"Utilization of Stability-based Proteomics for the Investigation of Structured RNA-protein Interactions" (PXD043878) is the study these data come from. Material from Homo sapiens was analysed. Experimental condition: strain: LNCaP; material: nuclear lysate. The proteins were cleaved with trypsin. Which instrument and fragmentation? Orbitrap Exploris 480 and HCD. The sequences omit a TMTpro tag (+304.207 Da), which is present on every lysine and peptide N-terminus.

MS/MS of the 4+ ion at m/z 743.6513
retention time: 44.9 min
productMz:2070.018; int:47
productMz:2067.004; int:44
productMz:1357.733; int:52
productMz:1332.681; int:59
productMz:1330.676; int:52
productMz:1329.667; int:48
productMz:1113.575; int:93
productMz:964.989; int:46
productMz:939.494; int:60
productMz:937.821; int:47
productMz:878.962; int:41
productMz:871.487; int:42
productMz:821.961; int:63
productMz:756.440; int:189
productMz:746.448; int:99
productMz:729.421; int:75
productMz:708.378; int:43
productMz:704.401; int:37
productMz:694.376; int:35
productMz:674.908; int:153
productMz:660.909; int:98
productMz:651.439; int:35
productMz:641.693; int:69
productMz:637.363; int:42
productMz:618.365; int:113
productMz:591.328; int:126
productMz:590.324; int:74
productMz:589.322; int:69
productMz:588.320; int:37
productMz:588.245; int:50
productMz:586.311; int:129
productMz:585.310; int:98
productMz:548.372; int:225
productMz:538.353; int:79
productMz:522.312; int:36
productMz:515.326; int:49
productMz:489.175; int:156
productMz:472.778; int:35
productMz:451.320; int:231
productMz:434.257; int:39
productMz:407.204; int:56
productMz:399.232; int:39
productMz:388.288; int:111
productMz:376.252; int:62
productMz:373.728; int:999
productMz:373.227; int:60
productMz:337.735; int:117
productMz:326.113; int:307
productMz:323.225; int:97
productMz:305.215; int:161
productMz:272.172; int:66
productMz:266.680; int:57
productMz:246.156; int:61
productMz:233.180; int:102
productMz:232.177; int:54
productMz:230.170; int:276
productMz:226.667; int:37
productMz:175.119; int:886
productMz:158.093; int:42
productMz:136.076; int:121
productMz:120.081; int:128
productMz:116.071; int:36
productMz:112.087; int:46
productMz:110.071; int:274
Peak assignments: imm. R-NH3 (112.09), imm. F (120.08), b2++ (266.68), whole tag (305.22), b4++ (373.73), b1 (376.25), y1 (451.32), b6++ (472.78), b2-NH3 (515.33), b7++ (522.31), b10++ (708.38), b4-NH3 (729.42), b4 (746.45), y13++ (964.99), y16++ (1113.58)
ID: ARVDPTVENEETFMNRVEVK
How sure: fairly high
Modified residues: only the fixed ones | Calculated monoisotopic mass: 2970.5730 Da | Mass error: +1.0 ppm | Cleavages seen: 7 of 19 | From protein: Mortality factor 4-like protein 1 (MORF4L1, Q9UBU8) | Protein positions: 177-196 | Precursor neutral mass: 2970.576 Da | Stretches of unproven order: V3-D4, P5-T6, E8-E10, E11-V19